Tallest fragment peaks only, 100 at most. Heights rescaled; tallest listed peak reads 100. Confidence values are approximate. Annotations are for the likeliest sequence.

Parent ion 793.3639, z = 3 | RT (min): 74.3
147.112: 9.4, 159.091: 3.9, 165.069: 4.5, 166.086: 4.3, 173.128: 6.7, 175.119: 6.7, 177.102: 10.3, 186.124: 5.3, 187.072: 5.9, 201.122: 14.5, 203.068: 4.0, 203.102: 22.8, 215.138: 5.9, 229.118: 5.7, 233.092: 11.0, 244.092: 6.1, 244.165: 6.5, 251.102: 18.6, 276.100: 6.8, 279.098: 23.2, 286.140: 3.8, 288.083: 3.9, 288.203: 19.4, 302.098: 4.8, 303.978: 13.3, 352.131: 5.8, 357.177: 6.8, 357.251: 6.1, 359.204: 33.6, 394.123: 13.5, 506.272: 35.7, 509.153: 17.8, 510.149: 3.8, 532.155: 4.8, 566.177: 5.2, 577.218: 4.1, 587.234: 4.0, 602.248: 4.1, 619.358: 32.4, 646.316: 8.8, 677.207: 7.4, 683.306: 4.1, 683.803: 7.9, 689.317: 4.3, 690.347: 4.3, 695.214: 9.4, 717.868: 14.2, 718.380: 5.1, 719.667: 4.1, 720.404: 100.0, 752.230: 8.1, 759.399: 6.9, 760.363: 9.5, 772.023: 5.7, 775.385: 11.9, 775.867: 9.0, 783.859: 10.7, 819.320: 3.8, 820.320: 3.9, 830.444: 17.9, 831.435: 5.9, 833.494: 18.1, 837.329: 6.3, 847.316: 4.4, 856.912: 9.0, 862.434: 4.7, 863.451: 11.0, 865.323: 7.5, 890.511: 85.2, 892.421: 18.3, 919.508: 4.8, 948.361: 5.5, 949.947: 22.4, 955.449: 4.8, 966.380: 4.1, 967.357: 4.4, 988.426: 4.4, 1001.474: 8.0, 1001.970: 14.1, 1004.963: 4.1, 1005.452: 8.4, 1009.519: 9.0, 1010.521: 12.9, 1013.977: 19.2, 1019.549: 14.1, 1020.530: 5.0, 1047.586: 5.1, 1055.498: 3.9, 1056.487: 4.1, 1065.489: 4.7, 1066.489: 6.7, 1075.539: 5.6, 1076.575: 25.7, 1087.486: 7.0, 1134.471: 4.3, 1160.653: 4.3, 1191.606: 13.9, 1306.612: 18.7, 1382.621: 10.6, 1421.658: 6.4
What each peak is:
- 175.12: y(1) +R
- 288.20: y(2) +L
- 646.32: y(5) +NED
- 759.40: y(6) +L
- 830.44: y(7) +A
- 717.87: y(12)^2+
- 775.39: y(13)^2+ +D
- 856.91: y(14)^2+ +Y
- 892.42: y(15)^2+ +A
- 949.95: y(16)^2+ +D
- 1013.98: y(17)^2+ +Q
- 1087.49: y(18)^2+ +M(+15.99)
- 352.13: b(3) +GFM(+15.99)
- 988.43: b(17)^2+
- 1004.96: y(17)-18^2+
- 1005.45: y(17)-17^2+
- 1055.50: y(18)-64^2+
- 177.10: a(2)
- 772.02: p-64^3+
Top hit: GFM(+15.99)QDAYDGRDYLALNEDLR [tentative, 50%]; or GFM(+15.99)QDAYDGRDYIALNEDLR [tentative, 50%]
The I/L forms fit the peaks equally well.
Observed mass: 2377.070 Da

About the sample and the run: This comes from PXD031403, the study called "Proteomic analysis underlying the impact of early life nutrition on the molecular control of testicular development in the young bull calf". The sample comes from Bos taurus. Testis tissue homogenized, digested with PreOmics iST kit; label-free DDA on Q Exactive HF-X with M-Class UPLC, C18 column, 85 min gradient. Experimental condition: material: testes parenchyma. Digestion: trypsin. The fragmentation method was HCD.